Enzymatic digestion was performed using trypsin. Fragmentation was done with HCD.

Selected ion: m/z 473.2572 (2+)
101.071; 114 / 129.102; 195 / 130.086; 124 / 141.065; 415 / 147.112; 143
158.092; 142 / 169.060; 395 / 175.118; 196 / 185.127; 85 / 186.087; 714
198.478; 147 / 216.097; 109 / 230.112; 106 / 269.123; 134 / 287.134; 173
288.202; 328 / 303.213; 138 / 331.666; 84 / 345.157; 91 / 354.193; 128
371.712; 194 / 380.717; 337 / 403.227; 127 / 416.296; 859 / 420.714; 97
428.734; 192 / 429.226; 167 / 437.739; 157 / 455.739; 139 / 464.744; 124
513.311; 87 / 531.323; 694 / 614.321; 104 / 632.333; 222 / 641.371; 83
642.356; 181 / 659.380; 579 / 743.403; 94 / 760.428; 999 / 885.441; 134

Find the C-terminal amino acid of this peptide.
The residue is lysine (K).

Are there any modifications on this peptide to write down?
No, there is none to report.

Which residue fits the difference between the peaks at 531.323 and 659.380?
A residue mass of 128.059, that of glutamine (Q), matches the observed gap of 128.057.

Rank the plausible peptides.
ANTQDLRK
How sure: high
Other contenders: nothing close

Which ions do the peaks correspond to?
* 147.112 = y1
* 303.213 = y2
* 416.296 = y3
* 531.323 = y4
* 659.380 = y5
* 760.428 = y6
* 380.717 = y6^2
* 437.739 = y7^2
* 186.087 = b2
* 287.134 = b3
* 129.102 = y1-H2O
* 130.086 = y1-NH3
* 513.311 = y4-H2O
* 641.371 = y5-H2O
* 642.356 = y5-NH3
* 743.403 = y6-NH3
* 371.712 = y6-H2O^2
* 428.734 = y7-H2O^2
* 429.226 = y7-NH3^2
* 169.060 = b2-NH3
* 269.123 = b3-H2O
* 158.092 = a2
* 464.744 = parent-NH3^2
* 216.097 = internal NT
* 230.112 = internal TQ
* 101.071 = imm Q

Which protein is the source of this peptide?
Rho-associated protein kinase 1 (ROCK1, Q13464), residues 1022 to 1029.

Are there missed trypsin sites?
Missed sites: 1, after R7.

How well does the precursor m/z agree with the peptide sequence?
Calc. m/z 473.2592, error -4.3 ppm.

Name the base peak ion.
The signal at m/z 760.428 corresponds to y6, namely the last 6 residues (TQDLRK), charge 1+.